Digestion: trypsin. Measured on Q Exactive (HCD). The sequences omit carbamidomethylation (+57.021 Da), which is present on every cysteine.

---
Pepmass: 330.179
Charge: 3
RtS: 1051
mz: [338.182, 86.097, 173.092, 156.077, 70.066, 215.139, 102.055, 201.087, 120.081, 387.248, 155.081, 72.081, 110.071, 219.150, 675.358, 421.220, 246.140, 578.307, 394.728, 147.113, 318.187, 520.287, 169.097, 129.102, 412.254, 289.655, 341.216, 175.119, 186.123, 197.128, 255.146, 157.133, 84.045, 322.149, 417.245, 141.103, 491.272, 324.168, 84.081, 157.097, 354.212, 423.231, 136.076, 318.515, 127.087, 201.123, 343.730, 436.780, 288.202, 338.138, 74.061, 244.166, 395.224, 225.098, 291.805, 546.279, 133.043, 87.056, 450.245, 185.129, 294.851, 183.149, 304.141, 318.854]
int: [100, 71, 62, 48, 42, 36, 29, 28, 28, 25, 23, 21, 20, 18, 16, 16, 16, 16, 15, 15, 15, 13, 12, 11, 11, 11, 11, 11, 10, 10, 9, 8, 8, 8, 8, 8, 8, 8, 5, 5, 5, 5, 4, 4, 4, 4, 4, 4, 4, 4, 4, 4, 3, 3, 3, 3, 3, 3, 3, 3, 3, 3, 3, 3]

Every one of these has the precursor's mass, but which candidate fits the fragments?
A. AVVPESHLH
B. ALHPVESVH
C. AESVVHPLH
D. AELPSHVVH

The answer is AELPSHVVH, option D.

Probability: 99%
Assignments:
70.066,Imm-P
72.081,Imm-V
84.045,Imm-E-H2O
86.097,Imm-L/I
102.055,Imm-E
110.071,Imm-H
156.077,y1
173.092,a2
201.087,b2
225.098,int. SH
246.140,y4^2+
255.146,y2
289.655,y5^2+
304.141,int. PSH-H2O
322.149,int. PSH
324.168,int. SHV
338.182,y6^2+
354.212,y3
394.728,y7^2+
421.220,int. PSHV
450.245,y8-H2O^2+
491.272,y4
520.287,int. PSHVV
578.307,y5
675.358,y6